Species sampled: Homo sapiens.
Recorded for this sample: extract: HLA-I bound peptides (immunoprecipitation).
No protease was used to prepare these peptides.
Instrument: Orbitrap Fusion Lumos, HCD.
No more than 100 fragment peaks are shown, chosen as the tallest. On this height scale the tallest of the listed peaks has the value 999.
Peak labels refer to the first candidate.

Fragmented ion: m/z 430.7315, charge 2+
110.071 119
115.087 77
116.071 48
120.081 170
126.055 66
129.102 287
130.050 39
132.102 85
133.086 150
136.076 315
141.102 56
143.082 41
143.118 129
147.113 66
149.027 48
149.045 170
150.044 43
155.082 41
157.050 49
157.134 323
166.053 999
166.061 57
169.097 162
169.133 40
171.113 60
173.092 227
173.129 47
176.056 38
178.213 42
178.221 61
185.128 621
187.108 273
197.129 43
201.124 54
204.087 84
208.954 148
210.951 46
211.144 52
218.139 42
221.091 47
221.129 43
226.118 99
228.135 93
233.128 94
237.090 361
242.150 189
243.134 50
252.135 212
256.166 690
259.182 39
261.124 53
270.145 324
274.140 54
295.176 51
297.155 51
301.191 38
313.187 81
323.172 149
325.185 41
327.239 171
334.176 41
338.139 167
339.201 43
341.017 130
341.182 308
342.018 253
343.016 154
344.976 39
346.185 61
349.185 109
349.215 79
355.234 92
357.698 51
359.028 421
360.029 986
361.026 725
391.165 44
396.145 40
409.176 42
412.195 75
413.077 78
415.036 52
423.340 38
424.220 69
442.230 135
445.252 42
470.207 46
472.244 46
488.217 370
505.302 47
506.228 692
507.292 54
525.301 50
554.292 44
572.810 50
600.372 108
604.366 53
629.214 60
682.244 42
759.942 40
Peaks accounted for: y1 (166.05) | y5 (506.23) | b3 (256.17) | b2 (185.13) | y5-H2O (488.22) | y2 (237.09) | int PAT (270.15) | a2 (157.13) | int PATA (341.18) | y2-CH4SO (173.09) | int PAT-H2O (252.14) | int AAV (242.15) | a4 (327.24) | y3 (338.14) | y5-CH4SO (442.23) | b4 (355.23) | y3-CH4SO (274.14) | y4-H2O (391.17) | int AAVP (339.20) | y4 (409.18)
Putative IDs: {"IAAVPATAM[+15.9949]": "99%"}
Modified residues: oxidation on M9
Calculated mass: 859.4473 Da
Error: +1.3 ppm
Explained intensity: 42%
Backbone bonds with an ion: 7 of 8
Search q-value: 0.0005
Protein match: Fatty acid synthase (FASN, P49327)
Protein positions: 457-465
Order not fixed by the main ion series: I1-A2